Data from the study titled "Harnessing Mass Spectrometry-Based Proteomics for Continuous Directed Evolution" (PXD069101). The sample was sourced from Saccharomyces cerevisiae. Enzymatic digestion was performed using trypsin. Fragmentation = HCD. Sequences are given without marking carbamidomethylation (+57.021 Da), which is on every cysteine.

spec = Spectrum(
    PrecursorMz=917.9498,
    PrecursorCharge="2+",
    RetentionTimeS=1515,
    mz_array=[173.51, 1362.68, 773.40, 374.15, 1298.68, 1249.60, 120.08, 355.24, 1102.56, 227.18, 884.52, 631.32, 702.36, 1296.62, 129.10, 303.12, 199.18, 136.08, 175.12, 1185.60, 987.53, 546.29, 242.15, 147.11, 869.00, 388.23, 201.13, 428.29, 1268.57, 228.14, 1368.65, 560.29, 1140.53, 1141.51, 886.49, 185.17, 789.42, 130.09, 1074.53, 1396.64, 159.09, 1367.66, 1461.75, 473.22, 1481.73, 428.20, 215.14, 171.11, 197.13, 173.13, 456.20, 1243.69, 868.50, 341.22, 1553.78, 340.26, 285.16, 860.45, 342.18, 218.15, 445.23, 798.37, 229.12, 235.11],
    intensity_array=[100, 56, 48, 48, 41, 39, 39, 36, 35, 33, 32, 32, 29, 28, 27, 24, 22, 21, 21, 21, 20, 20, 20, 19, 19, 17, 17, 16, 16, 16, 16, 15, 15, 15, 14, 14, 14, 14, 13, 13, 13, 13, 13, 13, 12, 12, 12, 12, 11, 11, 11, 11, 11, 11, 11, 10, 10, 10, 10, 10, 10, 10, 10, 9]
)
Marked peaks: 175.12 (y1 +R), 388.23 (y3 +VN), 560.29 (y5 +GD), 631.32 (y6 +A), 702.36 (y7 +A), 773.40 (y8 +A), 886.49 (y9 +L), 987.53 (y10 +T), 1102.56 (y11 +D), 1249.60 (y12 +M[Oxidation]), 1362.68 (y13 +L), 1461.75 (y14 +V), 303.12 (b3 +GMN), 374.15 (b4 +A), 473.22 (b5 +V), 1185.60 (y12-CH4SO), 1298.68 (y13-CH4SO), 456.20 (b5-NH3), 445.23 (a5), 285.16 (int. NAV)
Best match: GMNAVLM[Oxidation]DTLAAAGDVNR
Estimated probability: 99%
Modified residues: oxidation on M7 | Elemental formula: C74H127N23O27S2 | Backbone bonds with an ion: 13 of 17 | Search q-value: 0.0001 | Protein match: Sulfite reductase [NADPH] subunit beta (MET5, P47169) | Position in protein: 967-984 | Organism: Saccharomyces cerevisiae | Residues whose order the peaks leave open: G1-N3, G14-D15, V16-N17